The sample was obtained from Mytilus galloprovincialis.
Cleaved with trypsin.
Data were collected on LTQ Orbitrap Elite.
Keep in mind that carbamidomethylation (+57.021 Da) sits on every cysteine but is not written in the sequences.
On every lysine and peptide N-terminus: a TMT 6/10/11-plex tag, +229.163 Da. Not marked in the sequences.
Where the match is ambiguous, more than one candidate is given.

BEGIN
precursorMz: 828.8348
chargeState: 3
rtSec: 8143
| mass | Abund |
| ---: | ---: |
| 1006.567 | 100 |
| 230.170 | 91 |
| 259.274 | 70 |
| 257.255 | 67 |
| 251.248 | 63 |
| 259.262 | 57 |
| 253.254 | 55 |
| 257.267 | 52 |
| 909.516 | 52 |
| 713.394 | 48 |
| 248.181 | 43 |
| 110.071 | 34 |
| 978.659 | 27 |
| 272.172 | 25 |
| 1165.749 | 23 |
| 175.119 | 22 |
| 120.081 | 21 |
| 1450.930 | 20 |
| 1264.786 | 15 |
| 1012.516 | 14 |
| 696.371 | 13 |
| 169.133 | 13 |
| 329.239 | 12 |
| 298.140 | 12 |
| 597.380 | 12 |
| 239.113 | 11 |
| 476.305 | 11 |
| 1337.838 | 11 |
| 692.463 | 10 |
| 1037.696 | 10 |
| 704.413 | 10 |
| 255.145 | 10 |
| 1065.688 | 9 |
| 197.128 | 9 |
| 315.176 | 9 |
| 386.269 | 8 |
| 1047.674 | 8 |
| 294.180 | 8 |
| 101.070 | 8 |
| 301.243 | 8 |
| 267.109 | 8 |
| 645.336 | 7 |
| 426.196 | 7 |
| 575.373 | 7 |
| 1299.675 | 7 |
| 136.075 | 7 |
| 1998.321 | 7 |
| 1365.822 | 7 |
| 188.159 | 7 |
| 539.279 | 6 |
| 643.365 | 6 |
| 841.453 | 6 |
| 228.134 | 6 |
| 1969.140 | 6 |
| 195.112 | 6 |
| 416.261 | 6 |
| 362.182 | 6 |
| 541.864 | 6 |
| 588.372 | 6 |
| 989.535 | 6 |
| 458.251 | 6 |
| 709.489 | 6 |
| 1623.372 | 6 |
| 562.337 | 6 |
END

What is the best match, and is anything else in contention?
RPLILVGSQATLPPVPAEQLR (confidence 99%)

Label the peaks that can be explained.
175.12: y1+
416.26: y3+
713.39: y6+
909.52: y8+
1006.57: y9+
386.27: b1+
709.49: b4+
978.66: b7+
1065.69: b8+
597.38: b9++
1264.79: b10+
1365.82: b11+
696.37: y6-NH3+
989.54: y9-NH3+
692.46: b4-NH3+
1047.67: b8-H2O+
588.37: b9-H2O++
1037.70: a8+
1337.84: a11+
294.18: internal PPV
298.14: internal PAE
426.20: internal PAEQ
539.28: internal PAEQL
101.07: imm. Q
230.17: intact tag

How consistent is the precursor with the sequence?
+1.4 ppm, based on a calculated m/z of 828.8336.

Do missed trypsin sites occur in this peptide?
None.

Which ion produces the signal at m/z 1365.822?
It is b11+ at m/z 1365.822: the first 11 residues (RPLILVGSQAT), charge 1+.

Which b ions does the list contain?
b1, b4, b7, b8, b9, b10 and b11.